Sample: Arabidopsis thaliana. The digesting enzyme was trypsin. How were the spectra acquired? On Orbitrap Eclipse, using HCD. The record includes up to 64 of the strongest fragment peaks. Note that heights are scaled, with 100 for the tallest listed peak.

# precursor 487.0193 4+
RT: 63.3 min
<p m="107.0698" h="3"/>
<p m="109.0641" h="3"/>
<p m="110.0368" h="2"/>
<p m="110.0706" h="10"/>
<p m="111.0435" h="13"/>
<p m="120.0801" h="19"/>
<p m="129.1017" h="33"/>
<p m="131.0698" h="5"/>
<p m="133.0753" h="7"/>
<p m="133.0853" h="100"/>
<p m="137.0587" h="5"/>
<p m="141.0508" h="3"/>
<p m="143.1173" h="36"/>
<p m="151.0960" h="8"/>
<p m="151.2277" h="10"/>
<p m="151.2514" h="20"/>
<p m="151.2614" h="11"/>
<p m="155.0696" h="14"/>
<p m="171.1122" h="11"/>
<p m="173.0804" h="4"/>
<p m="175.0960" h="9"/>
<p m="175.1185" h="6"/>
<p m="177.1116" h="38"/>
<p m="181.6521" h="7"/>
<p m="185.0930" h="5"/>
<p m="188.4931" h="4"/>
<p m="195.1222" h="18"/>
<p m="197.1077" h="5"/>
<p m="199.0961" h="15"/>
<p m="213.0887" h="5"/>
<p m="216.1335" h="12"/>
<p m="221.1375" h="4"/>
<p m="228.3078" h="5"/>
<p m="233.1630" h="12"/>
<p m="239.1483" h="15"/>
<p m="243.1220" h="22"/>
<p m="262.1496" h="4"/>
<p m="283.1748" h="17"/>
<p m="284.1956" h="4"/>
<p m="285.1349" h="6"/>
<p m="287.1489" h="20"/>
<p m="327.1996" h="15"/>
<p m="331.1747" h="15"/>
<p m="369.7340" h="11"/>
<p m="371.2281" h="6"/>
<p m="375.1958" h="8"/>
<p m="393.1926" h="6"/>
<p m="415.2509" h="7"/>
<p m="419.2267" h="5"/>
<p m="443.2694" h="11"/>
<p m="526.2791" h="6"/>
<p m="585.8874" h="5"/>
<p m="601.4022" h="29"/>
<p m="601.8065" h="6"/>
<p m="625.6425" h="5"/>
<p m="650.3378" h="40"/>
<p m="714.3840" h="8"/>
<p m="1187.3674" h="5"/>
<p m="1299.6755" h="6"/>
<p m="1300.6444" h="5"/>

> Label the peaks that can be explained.
mz,ion
650.34,y11²⁺
143.12,a2
601.40,y5
120.08,imm(F)
171.11,b2
443.27,y7²⁺
369.73,y6²⁺
110.07,imm(H)
714.38,y12²⁺
601.81,y10²⁺
175.12,y1
1299.68,y11
262.15,y2
284.20,b3

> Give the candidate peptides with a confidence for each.
GLLFSKPDSDFHLIISR, probability 99%

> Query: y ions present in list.
y1, y2, y5, y6, y7, y10, y11 and y12.

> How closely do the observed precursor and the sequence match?
The deviation from the calculated m/z of 487.0190 is +0.6 ppm.